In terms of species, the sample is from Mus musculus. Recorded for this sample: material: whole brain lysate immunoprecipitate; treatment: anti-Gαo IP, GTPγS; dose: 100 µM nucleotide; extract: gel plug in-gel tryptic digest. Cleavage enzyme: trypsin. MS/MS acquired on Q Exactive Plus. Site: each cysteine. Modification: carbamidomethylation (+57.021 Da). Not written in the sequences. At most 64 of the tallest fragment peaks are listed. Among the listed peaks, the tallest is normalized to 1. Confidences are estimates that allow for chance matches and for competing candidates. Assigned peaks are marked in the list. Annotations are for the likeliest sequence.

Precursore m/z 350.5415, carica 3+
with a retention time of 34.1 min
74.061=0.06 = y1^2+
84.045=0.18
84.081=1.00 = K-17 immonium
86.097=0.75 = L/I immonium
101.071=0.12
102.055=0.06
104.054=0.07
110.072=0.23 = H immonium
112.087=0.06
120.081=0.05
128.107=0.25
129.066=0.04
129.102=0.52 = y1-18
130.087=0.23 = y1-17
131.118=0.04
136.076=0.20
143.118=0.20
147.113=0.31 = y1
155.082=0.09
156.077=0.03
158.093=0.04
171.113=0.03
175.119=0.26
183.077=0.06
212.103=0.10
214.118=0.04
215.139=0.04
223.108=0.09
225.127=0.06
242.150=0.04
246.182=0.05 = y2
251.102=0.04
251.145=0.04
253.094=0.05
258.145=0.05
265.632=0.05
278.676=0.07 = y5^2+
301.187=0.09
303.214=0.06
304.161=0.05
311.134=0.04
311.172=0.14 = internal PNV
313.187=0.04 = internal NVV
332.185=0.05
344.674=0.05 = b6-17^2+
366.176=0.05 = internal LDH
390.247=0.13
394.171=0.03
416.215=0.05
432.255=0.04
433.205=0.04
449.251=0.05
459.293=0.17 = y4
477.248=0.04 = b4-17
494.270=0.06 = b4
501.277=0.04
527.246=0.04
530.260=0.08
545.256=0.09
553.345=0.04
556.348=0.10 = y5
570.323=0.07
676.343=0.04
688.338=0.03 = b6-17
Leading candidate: KLDHPNVVK
Match confidence: fairly confident
Formula: C47H80N14O13
Calculated monoisotopic mass: 1048.6029 Da
Precursor mass error: -0.2 ppm
Explained intensity: 54%
Backbone bonds with an ion: 4 of 8
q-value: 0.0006
Organism: Mus musculus
Stretches of unproven order: K1-H4, N6-V7